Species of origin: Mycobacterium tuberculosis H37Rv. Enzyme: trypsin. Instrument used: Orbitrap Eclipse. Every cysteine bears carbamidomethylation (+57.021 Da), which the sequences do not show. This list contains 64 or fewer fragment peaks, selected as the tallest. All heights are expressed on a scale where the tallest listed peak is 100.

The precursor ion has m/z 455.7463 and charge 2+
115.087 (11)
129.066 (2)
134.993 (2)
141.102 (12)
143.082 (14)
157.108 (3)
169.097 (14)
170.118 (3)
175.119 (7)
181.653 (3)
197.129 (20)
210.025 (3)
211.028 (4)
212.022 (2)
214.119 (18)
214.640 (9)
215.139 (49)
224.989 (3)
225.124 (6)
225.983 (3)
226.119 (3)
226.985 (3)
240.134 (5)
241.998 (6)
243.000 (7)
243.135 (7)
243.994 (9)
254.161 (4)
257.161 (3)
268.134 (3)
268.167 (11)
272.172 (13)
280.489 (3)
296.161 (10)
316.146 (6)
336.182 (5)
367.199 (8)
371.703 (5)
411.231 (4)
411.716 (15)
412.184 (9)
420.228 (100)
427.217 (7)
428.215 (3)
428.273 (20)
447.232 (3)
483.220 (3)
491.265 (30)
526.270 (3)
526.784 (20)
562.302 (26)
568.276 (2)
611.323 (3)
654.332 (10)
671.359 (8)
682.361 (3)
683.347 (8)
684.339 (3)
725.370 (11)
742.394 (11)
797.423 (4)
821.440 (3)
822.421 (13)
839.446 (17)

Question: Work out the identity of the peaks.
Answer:
129.07 → AG internal
141.10 → a2
157.11 → y1-H2O
169.10 → b2
175.12 → y1
226.12 → PAG internal
240.13 → b3
254.16 → y2-H2O
272.17 → y2
336.18 → y6++
371.70 → y7++
411.72 → y8-NH3++
412.18 → PAGAD internal
420.23 → y8++
428.27 → y3
447.23 → precursor-NH3++
483.22 → b6
526.27 → y4-NH3
654.33 → y6-NH3
671.36 → y6
725.37 → y7-NH3
742.39 → y7
821.44 → y8-H2O
822.42 → y8-NH3
839.45 → y8

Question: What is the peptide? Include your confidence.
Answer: APAGADRPR - confident

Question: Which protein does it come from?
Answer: Small ribosomal subunit protein uS3 (rpsC, P9WH37), residues 218 to 226.

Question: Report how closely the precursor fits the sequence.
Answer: theoretical_mz=455.7463; error=0.0 ppm.

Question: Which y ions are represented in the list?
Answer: y1, y2, y3, y6, y7 and y8.

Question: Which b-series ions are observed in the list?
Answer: b2, b3 and b6.